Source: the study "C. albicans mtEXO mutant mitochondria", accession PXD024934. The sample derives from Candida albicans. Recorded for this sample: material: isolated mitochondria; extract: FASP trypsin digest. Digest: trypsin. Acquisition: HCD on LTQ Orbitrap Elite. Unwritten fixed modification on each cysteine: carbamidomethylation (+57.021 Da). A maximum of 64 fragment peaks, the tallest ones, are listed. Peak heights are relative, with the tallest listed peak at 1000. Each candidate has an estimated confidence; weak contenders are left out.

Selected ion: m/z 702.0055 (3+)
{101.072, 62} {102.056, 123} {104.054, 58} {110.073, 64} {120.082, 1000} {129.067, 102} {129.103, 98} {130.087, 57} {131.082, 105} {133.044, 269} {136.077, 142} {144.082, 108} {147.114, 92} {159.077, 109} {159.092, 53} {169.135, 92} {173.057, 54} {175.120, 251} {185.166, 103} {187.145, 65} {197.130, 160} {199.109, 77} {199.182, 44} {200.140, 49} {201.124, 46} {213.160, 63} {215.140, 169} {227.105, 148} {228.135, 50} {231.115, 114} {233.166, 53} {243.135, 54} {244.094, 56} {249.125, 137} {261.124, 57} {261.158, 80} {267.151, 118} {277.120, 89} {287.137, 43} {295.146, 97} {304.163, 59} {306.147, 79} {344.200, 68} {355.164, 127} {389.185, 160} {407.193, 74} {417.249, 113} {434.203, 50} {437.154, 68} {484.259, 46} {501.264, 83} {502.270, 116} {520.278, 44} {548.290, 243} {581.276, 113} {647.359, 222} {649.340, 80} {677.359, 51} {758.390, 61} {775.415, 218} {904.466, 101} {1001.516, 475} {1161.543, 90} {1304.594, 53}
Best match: SAFTLFFECPEQVMLER (99%)
PTMs: only the fixed ones
Theoretical neutral mass: 2102.9805 Da
Bonds covered: 13 of 16
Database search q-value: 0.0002
Protein match: Uridylate kinase (URA6, Q59KZ3)
Measured neutral mass: 2102.995 Da
Order taken from the database: S1-A2, F6-E8
Labelled peaks: imm Q 101.072 | imm E 102.056 | imm M 104.054 | imm F 120.082 | a2 131.082 | imm C(cam) 133.044 | b2 159.077 | y1 175.120 | internal TL-CO 187.145 | internal TL-H2O 197.130 | internal PE-CO 199.109 | internal QV-CO 200.140 | internal TL 215.140 | internal PE 227.105 | internal QV 228.135 | internal FT-H2O 231.115 | internal LE 243.135 | internal FT 249.125 | internal FF-CO 267.151 | internal FE 277.120 | y2-NH3 287.137 | internal FF 295.146 | y2 304.163 | b3 306.147 | internal VML 344.200 | internal PEQ 355.164 | b4-H2O 389.185 | b4 407.193 | y3 417.249 | internal FEC 437.154 | y8 2+ 501.264 | b5-H2O 502.270 | b5 520.278 | y4 548.290 | y9 2+ 581.276 | y5 647.359 | b6-H2O 649.340 | y6-NH3 758.390 | y6 775.415 | y7 904.466 | y8 1001.516 | y9 1161.543